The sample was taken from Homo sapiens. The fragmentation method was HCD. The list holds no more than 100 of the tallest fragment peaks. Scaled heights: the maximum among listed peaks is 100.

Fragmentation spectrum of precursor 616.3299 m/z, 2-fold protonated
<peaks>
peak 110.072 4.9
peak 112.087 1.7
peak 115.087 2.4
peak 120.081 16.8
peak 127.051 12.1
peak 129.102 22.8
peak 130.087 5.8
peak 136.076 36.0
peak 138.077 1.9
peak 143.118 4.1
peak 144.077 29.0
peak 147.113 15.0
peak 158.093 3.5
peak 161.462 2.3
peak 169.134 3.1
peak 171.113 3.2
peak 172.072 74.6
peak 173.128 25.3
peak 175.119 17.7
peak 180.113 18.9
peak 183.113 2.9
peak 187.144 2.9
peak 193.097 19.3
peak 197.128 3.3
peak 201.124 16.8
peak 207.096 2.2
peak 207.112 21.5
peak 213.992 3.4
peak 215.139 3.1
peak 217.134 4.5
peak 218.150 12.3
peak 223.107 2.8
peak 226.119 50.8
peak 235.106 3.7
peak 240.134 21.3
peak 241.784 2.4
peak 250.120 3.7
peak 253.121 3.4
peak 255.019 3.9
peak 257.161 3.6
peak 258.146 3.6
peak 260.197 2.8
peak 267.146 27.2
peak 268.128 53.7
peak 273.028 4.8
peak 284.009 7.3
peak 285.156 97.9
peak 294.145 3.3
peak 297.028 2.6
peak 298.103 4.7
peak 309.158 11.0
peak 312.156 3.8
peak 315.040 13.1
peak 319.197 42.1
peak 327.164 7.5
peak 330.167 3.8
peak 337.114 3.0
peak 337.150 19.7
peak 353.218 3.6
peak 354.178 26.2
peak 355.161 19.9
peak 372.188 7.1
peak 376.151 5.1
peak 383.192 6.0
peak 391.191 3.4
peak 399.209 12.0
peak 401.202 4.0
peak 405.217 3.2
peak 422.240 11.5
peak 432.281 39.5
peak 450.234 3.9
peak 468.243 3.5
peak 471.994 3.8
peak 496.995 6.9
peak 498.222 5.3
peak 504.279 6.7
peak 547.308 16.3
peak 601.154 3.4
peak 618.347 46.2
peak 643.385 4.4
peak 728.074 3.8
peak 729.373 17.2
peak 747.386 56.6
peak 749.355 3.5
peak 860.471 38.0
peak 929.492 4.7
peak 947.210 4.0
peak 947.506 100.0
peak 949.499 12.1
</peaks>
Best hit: NGLSLEADITAK, probability 0.99
Modifications: none
Chemical formula: C52H90N14O20
Monoisotopic mass: 1230.6456 Da
Precursor mass error: -0.3 ppm
Matched intensity: 65%
Backbone bonds with an ion: 10 of 11
Taxon: Homo sapiens
Precursor neutral mass: 1230.645 Da
Residues whose order the peaks leave open: N1-G2
Peaks accounted for:
129.102 → y1-H2O
130.087 → y1-NH3
143.118 → internal GL-CO
144.077 → a2
147.113 → y1
171.113 → internal GL
172.072 → b2
187.144 → internal IT-CO
197.128 → internal IT-H2O
201.124 → y2-NH3
215.139 → internal IT
218.150 → y2
240.134 → internal GLS-H2O
257.161 → a3
258.146 → internal GLS
267.146 → b3-H2O
268.128 → b3-NH3
285.156 → b3
312.156 → internal SLE-H2O
319.197 → y3
330.167 → internal SLE
354.178 → b4-H2O
355.161 → b4-NH3
372.188 → b4
401.202 → internal SLEA
432.281 → y4
468.243 → b5-NH3
547.308 → y5
618.347 → y6
729.373 → y7-H2O
747.386 → y7
860.471 → y8
929.492 → y9-H2O
947.506 → y9